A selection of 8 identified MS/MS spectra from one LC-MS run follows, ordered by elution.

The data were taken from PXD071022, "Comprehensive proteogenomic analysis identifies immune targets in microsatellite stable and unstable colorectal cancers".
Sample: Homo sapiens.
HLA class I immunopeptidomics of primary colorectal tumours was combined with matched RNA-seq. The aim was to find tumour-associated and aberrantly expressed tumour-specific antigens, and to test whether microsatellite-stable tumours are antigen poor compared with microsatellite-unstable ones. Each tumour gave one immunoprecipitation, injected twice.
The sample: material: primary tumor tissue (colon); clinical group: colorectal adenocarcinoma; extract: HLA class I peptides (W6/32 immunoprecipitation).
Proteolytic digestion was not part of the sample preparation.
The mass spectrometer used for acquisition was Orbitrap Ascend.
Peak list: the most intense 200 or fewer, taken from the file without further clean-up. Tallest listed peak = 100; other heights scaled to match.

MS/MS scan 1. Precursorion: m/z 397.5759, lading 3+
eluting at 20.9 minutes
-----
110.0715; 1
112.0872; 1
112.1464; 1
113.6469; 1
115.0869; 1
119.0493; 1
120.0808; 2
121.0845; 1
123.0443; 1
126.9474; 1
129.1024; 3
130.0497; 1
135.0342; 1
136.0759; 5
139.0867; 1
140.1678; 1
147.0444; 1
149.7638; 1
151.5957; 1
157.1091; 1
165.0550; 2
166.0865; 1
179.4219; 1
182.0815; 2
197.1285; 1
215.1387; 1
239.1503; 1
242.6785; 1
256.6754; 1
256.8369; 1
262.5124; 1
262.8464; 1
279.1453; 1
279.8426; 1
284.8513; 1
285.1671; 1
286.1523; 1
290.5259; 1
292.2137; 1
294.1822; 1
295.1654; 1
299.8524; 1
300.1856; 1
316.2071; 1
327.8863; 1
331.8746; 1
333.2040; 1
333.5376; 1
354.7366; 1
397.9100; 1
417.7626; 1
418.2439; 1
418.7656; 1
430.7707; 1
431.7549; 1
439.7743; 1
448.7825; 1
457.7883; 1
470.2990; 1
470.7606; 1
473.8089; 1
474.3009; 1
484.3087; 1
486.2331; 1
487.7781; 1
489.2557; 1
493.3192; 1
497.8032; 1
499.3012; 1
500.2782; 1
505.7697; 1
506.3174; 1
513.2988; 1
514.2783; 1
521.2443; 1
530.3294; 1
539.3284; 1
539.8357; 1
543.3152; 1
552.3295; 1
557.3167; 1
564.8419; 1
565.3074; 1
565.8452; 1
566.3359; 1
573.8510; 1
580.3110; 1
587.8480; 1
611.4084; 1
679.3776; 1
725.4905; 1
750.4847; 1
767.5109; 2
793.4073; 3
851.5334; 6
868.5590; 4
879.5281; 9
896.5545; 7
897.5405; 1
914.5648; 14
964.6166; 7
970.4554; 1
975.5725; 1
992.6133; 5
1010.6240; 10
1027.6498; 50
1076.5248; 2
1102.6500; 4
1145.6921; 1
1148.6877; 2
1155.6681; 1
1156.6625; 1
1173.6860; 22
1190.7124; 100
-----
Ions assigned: 182.0815 y1 +Y | 295.1654 y2 +L | 580.3110 y4 +RE | 679.3776 y5 +V | 418.2439 y6^2 +R | 256.6754 b4^2 | 611.4084 b5 +V | 767.5109 b6 +R | 896.5545 b7 +E | 448.7825 b7^2 | 487.7781 y7-NH3^2 | 1102.6500 y8-NH3 | 750.4847 b6-NH3 | 879.5281 b7-NH3 | 439.7743 b7-H2O^2 | 992.6133 b8-NH3 | 868.5590 a7 | 1190.7124 parent | 112.0872 immonium R-NH3 | 136.0759 immonium Y
Ranked matches:
  AKRRVRELY [0.90]
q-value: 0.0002

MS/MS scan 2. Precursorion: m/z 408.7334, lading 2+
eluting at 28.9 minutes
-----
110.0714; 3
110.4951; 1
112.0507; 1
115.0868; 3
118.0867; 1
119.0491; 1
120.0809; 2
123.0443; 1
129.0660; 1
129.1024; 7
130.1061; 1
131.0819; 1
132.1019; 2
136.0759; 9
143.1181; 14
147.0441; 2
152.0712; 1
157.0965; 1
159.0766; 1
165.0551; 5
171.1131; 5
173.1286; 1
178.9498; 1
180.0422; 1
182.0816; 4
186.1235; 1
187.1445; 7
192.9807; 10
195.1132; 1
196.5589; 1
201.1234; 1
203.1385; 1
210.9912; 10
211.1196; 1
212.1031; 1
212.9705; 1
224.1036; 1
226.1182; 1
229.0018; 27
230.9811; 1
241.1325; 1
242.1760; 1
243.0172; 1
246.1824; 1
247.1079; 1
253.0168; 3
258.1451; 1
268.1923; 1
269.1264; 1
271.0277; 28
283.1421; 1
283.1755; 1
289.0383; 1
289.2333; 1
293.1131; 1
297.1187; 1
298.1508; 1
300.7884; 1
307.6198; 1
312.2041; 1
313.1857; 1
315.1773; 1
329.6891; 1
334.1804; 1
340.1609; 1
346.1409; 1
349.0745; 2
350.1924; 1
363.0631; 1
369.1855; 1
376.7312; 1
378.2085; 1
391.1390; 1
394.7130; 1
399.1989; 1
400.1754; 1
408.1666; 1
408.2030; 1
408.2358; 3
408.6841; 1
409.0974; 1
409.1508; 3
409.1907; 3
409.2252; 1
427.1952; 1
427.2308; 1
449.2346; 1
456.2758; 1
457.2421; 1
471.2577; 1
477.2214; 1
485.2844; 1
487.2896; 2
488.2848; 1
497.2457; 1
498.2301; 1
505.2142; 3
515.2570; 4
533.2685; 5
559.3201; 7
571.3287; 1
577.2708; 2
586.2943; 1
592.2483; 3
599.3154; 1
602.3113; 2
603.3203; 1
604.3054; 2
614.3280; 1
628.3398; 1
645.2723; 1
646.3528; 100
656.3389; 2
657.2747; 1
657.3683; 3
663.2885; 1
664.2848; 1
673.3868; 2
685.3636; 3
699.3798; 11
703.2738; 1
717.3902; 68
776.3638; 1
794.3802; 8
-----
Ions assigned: 132.1019 y1 +L | 203.1385 y2 +A | 488.2848 y4 +RE | 559.3201 y5 +A | 646.3528 y6 +S | 717.3902 y7 +A | 171.1131 b2 +VA | 258.1451 b3 +S | 485.2844 b5 +AR | 614.3280 b6 +E | 685.3636 b7 +A | 471.2577 y4-NH3 | 628.3398 y6-H2O | 699.3798 y7-H2O | 350.1924 y7-H2O^2 | 334.1804 b7-H2O^2 | 143.1181 a2 | 657.3683 a7 | 131.0819 int. AS-CO | 159.0766 int. AS | 315.1773 int. SAR
Ranked matches:
  VASAREAL [0.99]
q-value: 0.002

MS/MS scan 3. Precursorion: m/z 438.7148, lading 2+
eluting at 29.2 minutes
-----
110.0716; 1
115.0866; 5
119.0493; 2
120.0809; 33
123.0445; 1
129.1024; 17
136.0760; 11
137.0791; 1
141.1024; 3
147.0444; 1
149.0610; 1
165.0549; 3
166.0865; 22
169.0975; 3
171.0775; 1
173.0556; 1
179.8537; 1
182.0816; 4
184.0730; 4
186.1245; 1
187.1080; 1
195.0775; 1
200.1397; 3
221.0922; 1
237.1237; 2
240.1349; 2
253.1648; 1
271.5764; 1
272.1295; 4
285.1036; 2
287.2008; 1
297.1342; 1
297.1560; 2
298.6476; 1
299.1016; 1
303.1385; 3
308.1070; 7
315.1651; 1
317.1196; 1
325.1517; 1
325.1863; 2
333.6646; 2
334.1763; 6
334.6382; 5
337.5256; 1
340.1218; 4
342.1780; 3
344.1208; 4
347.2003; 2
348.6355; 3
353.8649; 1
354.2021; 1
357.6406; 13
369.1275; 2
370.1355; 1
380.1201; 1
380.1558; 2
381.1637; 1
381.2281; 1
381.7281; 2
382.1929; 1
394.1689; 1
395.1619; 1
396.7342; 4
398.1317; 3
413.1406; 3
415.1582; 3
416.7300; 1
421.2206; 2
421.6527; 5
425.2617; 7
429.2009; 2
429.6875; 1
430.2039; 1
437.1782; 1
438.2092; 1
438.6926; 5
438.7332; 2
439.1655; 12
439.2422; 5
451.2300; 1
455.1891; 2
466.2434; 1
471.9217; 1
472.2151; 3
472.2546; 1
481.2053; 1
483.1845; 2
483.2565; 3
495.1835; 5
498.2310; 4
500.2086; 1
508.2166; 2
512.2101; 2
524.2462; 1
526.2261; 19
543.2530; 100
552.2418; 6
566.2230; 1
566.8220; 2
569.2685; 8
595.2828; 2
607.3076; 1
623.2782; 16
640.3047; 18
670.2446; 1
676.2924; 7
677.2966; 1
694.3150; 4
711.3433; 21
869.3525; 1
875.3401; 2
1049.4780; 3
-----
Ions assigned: 166.0865 y1 +F | 237.1237 y2 +A | 334.1763 y3 +P | 200.1397 b2 +AK | 315.1651 b3 +D | 543.2530 b6 +GGN | 272.1295 b6^2 | 640.3047 b7 +P | 711.3433 b8 +A | 297.1560 b3-H2O | 526.2261 b6-NH3 | 623.2782 b7-NH3 | 694.3150 b8-NH3 | 141.1024 int. PA-CO | 169.0975 int. PA | 173.0556 int. DG | 344.1208 int. DGGN | 120.0809 immonium F
Ranked matches:
  AKDGGNPAF [0.99]
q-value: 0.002

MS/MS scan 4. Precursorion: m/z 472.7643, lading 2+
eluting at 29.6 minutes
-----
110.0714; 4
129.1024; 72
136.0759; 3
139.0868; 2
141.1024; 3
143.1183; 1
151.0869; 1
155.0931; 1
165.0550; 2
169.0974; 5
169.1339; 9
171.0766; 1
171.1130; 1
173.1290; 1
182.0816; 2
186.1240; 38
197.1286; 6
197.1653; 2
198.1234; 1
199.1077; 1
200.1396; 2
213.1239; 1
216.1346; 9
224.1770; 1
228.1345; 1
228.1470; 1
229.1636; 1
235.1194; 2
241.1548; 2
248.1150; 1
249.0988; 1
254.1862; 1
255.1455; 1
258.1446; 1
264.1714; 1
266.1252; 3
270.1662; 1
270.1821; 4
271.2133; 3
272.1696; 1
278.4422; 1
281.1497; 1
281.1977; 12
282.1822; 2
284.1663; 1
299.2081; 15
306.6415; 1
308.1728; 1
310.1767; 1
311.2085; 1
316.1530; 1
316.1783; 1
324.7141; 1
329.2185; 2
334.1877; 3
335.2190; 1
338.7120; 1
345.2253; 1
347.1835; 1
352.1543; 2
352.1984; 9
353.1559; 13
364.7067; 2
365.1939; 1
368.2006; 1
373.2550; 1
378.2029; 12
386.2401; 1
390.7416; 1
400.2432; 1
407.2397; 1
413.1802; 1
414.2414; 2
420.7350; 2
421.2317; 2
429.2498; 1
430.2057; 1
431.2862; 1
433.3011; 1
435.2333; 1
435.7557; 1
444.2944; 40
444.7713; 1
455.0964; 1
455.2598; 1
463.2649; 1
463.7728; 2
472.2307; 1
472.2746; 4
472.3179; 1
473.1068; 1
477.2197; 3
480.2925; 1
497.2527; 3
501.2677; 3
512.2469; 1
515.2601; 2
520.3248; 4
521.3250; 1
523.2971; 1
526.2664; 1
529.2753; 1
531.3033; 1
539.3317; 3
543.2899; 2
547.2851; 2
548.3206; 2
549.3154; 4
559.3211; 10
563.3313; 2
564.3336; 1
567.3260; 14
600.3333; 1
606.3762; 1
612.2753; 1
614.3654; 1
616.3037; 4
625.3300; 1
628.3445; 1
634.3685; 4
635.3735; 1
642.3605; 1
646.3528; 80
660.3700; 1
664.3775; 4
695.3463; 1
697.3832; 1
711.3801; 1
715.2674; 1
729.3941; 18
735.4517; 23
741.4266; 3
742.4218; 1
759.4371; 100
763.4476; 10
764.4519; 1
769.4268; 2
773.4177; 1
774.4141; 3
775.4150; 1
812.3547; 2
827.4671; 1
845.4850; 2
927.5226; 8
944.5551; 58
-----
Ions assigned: 182.0816 y1 +Y | 281.1497 y2 +V | 378.2029 y3 +P | 515.2601 y4 +H | 616.3037 y5 +T | 729.3941 y6 +I | 429.2498 y7^2 +K | 216.1346 b2 +SK | 329.2185 b3 +I | 567.3260 b5 +TH | 284.1663 b5^2 | 664.3775 b6 +P | 763.4476 b7 +V | 497.2527 y4-H2O | 711.3801 y6-H2O | 420.7350 y7-NH3^2 | 198.1234 b2-H2O | 199.1077 b2-NH3 | 311.2085 b3-H2O | 549.3154 b5-H2O | 539.3317 a5 | 735.4517 a7 | 110.0714 immonium H | 136.0759 immonium Y | 764.4519 b7+i
Ranked matches:
  SKITHPVY [0.90]
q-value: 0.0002
Further peaks fit a co-eluting peptide: GKISDARVV [z=2] - 186.1240 b2 | 299.2081 b3 | 373.2550 y3 | 386.2401 b4 | 444.2944 y4 | 501.2677 b5 | 559.3211 y5 | 646.3528 y6 | 759.4371 y7

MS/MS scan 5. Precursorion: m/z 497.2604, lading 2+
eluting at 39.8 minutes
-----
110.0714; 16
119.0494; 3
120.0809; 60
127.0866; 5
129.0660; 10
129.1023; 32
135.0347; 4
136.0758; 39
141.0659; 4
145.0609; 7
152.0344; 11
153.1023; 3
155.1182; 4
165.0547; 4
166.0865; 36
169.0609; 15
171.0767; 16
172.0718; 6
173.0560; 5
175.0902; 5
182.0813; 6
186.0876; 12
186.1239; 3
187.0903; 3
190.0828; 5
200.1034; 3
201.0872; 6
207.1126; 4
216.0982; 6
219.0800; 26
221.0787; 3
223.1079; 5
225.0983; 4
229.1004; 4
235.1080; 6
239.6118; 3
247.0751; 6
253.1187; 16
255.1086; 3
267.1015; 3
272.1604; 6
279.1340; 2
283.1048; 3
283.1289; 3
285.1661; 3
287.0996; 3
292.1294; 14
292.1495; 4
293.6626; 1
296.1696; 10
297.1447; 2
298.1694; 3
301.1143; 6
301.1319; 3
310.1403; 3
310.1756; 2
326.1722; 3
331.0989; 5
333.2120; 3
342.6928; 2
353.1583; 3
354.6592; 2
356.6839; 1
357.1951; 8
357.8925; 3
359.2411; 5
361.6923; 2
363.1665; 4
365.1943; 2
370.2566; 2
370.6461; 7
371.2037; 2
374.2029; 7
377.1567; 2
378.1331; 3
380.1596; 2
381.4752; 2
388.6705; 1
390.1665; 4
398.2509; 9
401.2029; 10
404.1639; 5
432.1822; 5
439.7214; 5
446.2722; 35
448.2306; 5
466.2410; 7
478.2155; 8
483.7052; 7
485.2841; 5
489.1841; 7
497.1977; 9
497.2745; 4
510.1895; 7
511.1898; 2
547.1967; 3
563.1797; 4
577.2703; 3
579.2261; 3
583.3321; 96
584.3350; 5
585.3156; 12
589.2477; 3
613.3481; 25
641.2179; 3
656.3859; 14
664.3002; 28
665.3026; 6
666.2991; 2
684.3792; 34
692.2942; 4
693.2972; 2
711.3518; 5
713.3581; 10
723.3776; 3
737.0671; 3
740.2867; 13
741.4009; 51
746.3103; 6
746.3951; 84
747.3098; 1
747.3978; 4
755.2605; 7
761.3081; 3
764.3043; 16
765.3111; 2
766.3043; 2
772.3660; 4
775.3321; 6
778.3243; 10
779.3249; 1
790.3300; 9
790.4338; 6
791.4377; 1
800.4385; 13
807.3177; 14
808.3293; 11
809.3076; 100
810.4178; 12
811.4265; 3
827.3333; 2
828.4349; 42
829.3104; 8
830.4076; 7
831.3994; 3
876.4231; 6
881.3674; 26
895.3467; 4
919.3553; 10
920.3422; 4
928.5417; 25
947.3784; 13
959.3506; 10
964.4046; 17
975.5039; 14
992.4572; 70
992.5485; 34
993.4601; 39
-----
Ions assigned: 166.0865 y1 +F | 253.1187 y2 +S | 310.1403 y3 +G | 285.1661 b2 +RQ | 398.2509 b3 +L | 485.2841 b4 +S | 613.3481 b5 +Q | 684.3792 b6 +A | 342.6928 b6^2 | 741.4009 b7 +G | 371.2037 b7^2 | 828.4349 b8 +S | 235.1080 y2-H2O | 292.1294 y3-H2O | 363.1665 y4-H2O | 298.1694 b5-H2O^2 | 810.4178 b8-H2O | 370.2566 a3 | 656.3859 a6 | 800.4385 a8 | 216.0982 int. AGS | 120.0809 immonium F | 811.4265 b8-H2O+i
Ranked matches:
  RQLSQAGSF [0.99]
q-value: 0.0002
Further peaks fit a co-eluting peptide: DMYHSRAL [z=2] - 247.0751 b2 | 359.2411 y3 | 446.2722 y4 | 547.1967 b4 | 583.3321 y5 | 746.3951 y6 | 790.3300 b6

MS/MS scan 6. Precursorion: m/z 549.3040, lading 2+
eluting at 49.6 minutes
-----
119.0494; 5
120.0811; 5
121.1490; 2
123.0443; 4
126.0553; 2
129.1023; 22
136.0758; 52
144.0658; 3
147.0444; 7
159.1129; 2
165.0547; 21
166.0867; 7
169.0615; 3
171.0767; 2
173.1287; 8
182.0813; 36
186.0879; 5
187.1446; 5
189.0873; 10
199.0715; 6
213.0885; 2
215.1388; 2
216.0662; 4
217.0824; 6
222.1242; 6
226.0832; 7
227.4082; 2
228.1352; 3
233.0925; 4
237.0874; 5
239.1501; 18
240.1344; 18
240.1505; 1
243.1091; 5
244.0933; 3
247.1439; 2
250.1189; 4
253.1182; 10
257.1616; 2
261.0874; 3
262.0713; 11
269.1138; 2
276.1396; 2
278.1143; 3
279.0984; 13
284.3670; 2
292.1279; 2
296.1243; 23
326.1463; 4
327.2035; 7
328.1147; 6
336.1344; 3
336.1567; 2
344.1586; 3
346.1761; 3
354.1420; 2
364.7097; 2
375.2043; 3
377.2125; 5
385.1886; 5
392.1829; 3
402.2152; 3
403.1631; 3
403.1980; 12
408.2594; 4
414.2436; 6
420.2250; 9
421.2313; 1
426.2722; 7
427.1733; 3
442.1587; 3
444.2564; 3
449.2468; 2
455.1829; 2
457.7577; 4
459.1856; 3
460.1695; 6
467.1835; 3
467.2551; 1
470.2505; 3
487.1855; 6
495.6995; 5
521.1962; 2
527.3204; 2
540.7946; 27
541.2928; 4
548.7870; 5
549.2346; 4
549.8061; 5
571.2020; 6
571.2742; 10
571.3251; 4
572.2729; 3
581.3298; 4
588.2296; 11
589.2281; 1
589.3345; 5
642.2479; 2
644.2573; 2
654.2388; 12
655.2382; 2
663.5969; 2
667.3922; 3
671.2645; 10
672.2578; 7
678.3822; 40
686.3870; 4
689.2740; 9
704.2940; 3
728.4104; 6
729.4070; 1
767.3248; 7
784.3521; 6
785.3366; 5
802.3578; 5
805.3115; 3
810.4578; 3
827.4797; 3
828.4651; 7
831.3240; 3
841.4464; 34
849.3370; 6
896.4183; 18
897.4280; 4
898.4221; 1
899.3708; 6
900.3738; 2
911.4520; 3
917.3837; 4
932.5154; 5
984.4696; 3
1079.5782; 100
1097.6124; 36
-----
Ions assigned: 166.0867 y1 +F | 253.1182 y2 +S | 581.3298 y5 +TKV | 678.3822 y6 +P | 841.4464 y7 +Y | 257.1616 b2 +QK | 420.2250 b3 +Y | 932.5154 b8 | 239.1501 b2-H2O | 240.1344 b2-NH3 | 402.2152 b3-H2O | 403.1980 b3-NH3 | 728.4104 b6-H2O | 364.7097 b6-H2O^2 | 827.4797 b7-H2O | 828.4651 b7-NH3 | 414.2436 b7-H2O^2 | 457.7577 b8-H2O^2 | 540.7946 parent-NH3^2 | 327.2035 int. PTK | 426.2722 int. PTKV | 120.0811 immonium F | 136.0758 immonium Y | 421.2313 b3+i | 541.2928 parent-NH3^2+i | 729.4070 b6-H2O+i
Ranked matches:
  QKYPTKVSF [0.99]
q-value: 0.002
Further peaks fit a co-eluting peptide: DTENQTLNY [z=2] - 182.0813 y1 | 217.0824 b2 | 296.1243 y2 | 460.1695 b4 | 588.2296 b5 | 689.2740 b6 | 802.3578 b7

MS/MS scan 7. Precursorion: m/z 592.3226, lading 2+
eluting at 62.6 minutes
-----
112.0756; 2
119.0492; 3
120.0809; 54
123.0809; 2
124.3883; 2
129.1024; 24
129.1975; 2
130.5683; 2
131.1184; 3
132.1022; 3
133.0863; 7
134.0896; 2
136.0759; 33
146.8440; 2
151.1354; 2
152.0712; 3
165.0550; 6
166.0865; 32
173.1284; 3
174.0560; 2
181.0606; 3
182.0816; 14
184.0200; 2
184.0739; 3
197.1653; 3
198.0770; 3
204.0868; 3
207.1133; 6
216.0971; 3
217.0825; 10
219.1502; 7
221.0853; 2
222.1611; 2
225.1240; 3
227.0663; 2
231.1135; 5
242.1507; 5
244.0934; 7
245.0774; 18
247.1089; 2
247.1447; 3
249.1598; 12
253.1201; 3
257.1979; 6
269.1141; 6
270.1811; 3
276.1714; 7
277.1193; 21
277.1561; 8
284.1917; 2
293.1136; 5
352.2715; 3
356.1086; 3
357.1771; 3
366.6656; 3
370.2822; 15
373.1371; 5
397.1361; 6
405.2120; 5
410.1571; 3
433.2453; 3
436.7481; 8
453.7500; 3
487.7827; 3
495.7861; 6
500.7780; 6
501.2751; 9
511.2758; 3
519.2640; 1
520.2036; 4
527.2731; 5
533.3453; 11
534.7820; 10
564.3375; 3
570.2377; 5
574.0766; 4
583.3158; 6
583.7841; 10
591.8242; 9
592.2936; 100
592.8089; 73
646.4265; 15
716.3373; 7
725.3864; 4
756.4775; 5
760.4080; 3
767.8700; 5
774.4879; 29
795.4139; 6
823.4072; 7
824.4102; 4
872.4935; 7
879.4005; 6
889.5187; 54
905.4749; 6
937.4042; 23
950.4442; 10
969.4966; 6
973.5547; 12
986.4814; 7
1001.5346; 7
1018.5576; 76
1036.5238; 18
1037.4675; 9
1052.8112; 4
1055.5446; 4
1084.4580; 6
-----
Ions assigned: 166.0865 y1 +F | 410.1571 y3 +DE | 1055.5446 y8 | 257.1979 b2 +KK | 370.2822 b3 +I | 533.3453 b4 +Y | 646.4265 b5 +L | 774.4879 b6 +Q | 889.5187 b7 +D | 1018.5576 b8 +E | 277.1193 y2-H2O | 520.2036 y4-H2O | 352.2715 b3-H2O | 756.4775 b6-H2O | 872.4935 b7-NH3 | 436.7481 b7-NH3^2 | 1001.5346 b8-NH3 | 500.7780 b8-H2O^2 | 501.2751 b8-NH3^2 | 583.3158 parent-H2O^2 | 216.0971 int. QD-CO | 217.0825 int. DE-CO | 227.0663 int. DE-H2O | 242.1507 int. LQ | 244.0934 int. QD | 245.0774 int. DE | 249.1598 int. IY-CO | 277.1561 int. IY | 357.1771 int. LQD | 373.1371 int. QDE | 405.2120 int. YLQ | 120.0809 immonium F | 136.0759 immonium Y
Ranked matches:
  KKIYLQDEF [0.99]
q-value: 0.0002

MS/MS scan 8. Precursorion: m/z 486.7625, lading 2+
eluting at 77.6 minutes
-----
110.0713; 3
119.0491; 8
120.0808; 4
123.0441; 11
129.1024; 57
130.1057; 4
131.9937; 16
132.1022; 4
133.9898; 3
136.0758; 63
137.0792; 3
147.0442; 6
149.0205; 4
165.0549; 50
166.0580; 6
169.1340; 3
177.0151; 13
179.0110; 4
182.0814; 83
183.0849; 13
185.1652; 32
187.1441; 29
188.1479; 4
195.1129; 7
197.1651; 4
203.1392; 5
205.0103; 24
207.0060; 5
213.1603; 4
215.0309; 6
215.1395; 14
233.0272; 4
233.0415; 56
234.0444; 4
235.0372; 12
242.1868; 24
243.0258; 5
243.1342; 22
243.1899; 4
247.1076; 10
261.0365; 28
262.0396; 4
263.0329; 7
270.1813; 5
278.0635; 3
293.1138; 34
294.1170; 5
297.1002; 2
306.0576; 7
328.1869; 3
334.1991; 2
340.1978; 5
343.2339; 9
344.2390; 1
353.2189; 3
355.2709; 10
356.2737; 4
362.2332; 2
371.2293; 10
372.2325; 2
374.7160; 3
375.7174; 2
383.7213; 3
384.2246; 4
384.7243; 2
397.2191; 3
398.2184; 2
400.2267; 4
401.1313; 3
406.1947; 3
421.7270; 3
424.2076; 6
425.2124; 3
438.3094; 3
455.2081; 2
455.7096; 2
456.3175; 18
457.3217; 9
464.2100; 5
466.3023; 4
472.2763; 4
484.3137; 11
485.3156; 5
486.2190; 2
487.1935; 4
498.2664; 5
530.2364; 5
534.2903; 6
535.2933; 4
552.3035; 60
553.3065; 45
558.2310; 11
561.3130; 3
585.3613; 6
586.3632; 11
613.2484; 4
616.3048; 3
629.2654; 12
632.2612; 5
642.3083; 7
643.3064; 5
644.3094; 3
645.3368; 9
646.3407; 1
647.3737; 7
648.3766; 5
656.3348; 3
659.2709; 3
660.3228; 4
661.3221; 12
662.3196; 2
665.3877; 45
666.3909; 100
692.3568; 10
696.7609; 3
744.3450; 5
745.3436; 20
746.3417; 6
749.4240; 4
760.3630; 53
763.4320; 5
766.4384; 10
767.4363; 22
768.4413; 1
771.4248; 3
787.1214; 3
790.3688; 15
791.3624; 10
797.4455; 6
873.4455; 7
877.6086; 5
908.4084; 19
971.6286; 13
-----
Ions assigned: 132.1022 y1 +L | 203.1392 y2 +A | 340.1978 y3 +H | 397.2191 y4 +G | 498.2664 y5 +T | 645.3368 y6 +F | 760.3630 y7 +D | 873.4455 y8 +I | 213.1603 b2 +VI | 328.1869 b3 +D | 185.1652 a2 | 110.0713 immonium H | 120.0808 immonium F | 646.3407 y6+i
Ranked matches:
  VIDFTGHAL [0.90]
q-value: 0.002